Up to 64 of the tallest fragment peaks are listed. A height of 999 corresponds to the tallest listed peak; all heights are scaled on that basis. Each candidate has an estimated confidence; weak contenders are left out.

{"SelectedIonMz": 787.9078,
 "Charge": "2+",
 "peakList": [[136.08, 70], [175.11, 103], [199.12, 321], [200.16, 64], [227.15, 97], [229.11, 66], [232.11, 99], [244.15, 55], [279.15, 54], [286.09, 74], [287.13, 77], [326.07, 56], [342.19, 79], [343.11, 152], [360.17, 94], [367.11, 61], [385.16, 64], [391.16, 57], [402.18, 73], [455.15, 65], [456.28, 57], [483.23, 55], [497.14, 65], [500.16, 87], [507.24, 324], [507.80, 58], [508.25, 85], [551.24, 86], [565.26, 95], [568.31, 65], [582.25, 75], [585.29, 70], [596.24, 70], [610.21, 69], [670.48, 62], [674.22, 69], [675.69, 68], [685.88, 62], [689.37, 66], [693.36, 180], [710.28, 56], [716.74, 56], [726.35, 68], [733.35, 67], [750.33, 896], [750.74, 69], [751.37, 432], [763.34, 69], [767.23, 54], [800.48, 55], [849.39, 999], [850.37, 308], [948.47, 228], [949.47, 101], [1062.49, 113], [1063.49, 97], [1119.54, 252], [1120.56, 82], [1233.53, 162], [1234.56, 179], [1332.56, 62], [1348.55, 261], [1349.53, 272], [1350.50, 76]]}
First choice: ILDNGNVVGWFQGR
Chance of being right: 99%
Intensity explained: 61%
Bond coverage: 12 of 13
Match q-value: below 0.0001
From protein: Carbamoyltransferase (Tery_1703, Q114V6)
Location: 444-457
Neutral mass: 1573.801 Da
Order not fixed by the main ion series: none
Explained peaks: 175.11 -> y1 | 199.12 -> a2 | 227.15 -> b2 | 232.11 -> y2 | 343.11 -> y3-NH3 | 360.17 -> y3 | 507.24 -> y4 | 610.21 -> b6-NH3 | 693.36 -> y5 | 726.35 -> b7 | 733.35 -> y6-NH3 | 750.33 -> y6 | 849.39 -> y7 | 850.37 -> y7 iso1 | 948.47 -> y8 | 949.47 -> y8 iso1 | 1062.49 -> y9 | 1119.54 -> y10 | 1120.56 -> y10 iso1 | 1233.53 -> y11 | 1348.55 -> y12 | 1349.53 -> y12 iso1

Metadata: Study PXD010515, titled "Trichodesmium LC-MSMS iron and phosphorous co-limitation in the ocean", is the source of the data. The material is from Trichodesmium erythraeum IMS101. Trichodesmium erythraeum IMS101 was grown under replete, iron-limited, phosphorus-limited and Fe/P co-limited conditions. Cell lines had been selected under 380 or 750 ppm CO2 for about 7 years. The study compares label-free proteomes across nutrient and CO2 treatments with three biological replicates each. Experimental condition: strain: IMS101. The digest was prepared with trypsin. The mass spectrometer used for acquisition was Orbitrap Fusion. Fragment m/z values are accurate only to about 0.5.